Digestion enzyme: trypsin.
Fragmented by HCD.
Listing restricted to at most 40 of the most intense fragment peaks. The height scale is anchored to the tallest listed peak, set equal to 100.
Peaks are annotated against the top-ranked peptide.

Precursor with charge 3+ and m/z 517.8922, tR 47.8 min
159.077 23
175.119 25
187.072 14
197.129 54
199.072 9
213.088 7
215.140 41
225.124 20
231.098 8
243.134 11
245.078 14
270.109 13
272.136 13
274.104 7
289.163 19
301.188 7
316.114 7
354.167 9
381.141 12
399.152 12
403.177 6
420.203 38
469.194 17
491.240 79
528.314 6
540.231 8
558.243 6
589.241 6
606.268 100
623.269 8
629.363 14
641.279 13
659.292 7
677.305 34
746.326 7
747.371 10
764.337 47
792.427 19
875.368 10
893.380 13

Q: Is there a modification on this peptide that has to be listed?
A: No modifications to list.

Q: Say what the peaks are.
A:
606.268 y5
491.240 y4
764.337 y7
215.140 a2
420.203 y3
677.305 y6
175.119 y1
159.077 internal-SA
225.124 b2-H2O
289.163 y2
469.194 b4-H2O
187.072 internal-DA
245.078 internal-ED
272.136 y2-NH3
893.380 y8
641.279 b6-H2O
243.134 b2
875.368 b8
354.167 b3-H2O
540.231 b5-H2O
231.098 internal-TE
316.114 internal-EDA
213.088 internal-TE-H2O
659.292 b6
746.326 y7-H2O
274.104 internal-SAD
558.243 b5
589.241 y5-NH3
403.177 y3-NH3

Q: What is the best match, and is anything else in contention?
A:
1. ELEDATESADAMNR: near certain, 99%

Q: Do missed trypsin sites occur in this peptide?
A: No missed sites.